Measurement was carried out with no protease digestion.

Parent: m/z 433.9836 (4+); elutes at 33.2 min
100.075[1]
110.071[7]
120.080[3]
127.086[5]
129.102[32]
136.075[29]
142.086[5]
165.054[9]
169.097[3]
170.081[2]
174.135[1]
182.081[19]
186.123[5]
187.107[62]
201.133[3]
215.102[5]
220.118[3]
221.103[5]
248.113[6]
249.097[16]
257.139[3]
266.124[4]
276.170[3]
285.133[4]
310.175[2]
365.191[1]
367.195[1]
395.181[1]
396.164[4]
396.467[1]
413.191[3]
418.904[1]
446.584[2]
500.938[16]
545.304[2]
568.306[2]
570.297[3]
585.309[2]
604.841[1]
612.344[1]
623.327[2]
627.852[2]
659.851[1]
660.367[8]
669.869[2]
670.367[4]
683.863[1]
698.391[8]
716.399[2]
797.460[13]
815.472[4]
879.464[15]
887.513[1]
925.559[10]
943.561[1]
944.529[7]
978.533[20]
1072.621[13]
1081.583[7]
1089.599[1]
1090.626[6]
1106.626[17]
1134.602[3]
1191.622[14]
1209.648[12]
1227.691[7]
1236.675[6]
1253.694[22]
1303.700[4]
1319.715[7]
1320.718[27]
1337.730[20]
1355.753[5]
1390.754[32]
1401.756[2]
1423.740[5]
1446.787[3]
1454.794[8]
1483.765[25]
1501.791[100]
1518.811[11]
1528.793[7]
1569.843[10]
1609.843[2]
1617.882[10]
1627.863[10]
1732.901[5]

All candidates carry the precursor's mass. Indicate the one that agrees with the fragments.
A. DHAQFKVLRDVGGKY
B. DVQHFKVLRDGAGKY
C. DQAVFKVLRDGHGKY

Answer: B (DVQHFKVLRDGAGKY). The number of matched b and y ions is 6 for A, 13 for B and 8 for C.

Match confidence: very strong, 99%
Annotated peaks:
* 110.071 = immonium H
* 120.080 = immonium F
* 136.075 = immonium Y
* 182.081 = y1
* 186.123 = internal GK
* 187.107 = a2
* 215.102 = b2
* 257.139 = internal HF-CO
* 266.124 = internal QH
* 276.170 = internal FK
* 285.133 = internal HF
* 310.175 = y2
* 365.191 = internal VQH
* 367.195 = y3
* 413.191 = internal QHF
* 545.304 = y10-NH3++
* 683.863 = b12++
* 879.464 = y8
* 978.533 = y9
* 1089.599 = y10-NH3
* 1106.626 = y10
* 1236.675 = y11-NH3
* 1253.694 = y11
* 1390.754 = y12
* 1423.740 = b13
* 1501.791 = y13-NH3
* 1518.811 = y13
* 1617.882 = y14
* 1732.901 = prec